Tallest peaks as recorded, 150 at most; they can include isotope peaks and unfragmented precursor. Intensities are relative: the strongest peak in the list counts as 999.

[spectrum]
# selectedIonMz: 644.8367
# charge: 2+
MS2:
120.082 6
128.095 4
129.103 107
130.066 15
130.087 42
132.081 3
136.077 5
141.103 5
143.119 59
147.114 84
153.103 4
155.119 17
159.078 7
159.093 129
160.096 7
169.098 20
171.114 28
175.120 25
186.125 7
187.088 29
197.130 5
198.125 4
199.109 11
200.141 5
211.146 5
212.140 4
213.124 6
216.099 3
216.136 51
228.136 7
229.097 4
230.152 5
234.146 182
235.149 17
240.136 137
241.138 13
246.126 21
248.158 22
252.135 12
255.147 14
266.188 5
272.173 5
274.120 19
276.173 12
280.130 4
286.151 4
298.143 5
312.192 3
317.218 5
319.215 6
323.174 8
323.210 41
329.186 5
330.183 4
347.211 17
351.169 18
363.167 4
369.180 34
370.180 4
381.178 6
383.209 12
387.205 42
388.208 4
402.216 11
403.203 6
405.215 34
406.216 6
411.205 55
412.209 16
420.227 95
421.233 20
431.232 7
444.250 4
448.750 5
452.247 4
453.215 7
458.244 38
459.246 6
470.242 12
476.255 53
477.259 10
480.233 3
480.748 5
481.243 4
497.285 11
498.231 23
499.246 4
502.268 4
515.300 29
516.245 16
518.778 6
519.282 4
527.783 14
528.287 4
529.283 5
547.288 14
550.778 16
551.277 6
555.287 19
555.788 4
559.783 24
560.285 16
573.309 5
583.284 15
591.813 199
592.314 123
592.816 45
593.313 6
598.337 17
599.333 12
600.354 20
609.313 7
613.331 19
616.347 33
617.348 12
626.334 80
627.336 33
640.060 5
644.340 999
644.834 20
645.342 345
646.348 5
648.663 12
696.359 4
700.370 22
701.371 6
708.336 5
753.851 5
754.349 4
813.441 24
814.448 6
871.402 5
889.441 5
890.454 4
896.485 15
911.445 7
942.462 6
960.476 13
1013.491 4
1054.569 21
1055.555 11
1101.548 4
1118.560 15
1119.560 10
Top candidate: AVGTM[Oxidation]LSHEVTK
Posterior probability: 99%
Alternative assignments: nothing close
Mods: oxidation on M5
Chemical formula: C54H93N15O19S
Monoisotopic mass: 1287.6493 Da
Matched intensity: 15%
Cleavages seen: 9 of 11
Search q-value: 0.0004
Neutral mass: 1287.659 Da
Residues whose order the peaks leave open: H8-V10
Marked peaks: 129.103 = y1-18, 130.087 = y1-17, 143.119 = a2, 147.114 = y1, 153.103 = b2-18, 171.114 = b2, 200.141 = a3, 228.136 = b3, 230.152 = y2-18, 248.158 = y2, 329.186 = b4, 448.750 = y8-64^2, 480.748 = y8^2, 527.783 = y10-64^2, 528.287 = y10-64^2 M+1, 550.778 = y10-18^2, 551.277 = y10-18^2 M+1, 559.783 = y10^2, 560.285 = y10^2 M+1, 609.313 = y11^2, 613.331 = y5, 644.834 = parent^2, 700.370 = y6, 701.371 = y6 M+1, 813.441 = y7, 814.448 = y7 M+1, 896.485 = y8-64, 942.462 = y8-18, 960.476 = y8, 1101.548 = y10-17, 1118.560 = y10, 1119.560 = y10 M+1

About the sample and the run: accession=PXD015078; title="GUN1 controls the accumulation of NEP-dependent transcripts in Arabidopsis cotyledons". Sample source (organism): Arabidopsis thaliana. Conditions of this sample: strain: Col-0; genotype: wild type; material: seedlings (cotyledons); treatment: lincomycin; time: 6 days after sowing; extract: soluble protein fraction. Peptides were produced with trypsin as the protease. Recorded on Q Exactive.